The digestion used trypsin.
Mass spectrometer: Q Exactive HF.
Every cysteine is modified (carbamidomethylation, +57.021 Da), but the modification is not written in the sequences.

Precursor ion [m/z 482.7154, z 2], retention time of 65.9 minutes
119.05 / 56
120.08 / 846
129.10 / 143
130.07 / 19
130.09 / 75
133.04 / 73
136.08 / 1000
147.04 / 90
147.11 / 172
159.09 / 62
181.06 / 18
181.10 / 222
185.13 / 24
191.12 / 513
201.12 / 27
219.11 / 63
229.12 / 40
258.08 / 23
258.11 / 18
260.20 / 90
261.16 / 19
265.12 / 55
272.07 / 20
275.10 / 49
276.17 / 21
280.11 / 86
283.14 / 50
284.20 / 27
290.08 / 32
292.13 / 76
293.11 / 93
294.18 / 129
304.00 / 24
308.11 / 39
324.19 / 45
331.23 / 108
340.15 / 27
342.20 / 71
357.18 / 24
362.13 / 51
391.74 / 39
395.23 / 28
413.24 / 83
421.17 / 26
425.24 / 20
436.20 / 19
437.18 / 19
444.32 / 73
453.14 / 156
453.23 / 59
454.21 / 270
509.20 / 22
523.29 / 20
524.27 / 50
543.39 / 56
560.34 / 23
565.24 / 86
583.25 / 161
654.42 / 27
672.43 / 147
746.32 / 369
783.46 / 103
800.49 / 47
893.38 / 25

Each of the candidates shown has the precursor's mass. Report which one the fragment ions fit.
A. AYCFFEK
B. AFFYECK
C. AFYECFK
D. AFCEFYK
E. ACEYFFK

Best fit: C
b and y ions matched in the spectrum: 2 for A, 4 for B, 8 for C, 4 for D and 3 for E.

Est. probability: 99%
Annotated peaks:
120.08  Imm-F
129.10  y1-H2O
130.09  y1-NH3
133.04  Imm-C(cam)
136.08  Imm-Y
147.11  y1
191.12  a2
219.11  b2
265.12  internal-YE-CO
272.07  internal-EC-H2O
275.10  internal-YE-H2O
276.17  y2-H2O
280.11  internal-CF-CO
290.08  internal-EC
292.13  y4^2
293.11  internal-YE
294.18  y2
308.11  internal-CF
436.20  y3-H2O
437.18  y3-NH3
453.14  internal-YEC
454.21  y3
565.24  y4-H2O
583.25  y4
746.32  y5
893.38  y6
Looks chimeric with: YQEVLALK (2+, m/z 482.28): y2 260.20, y3 331.23, b3 421.17, y4 444.32, y5 543.39, y6 672.43, y7 800.49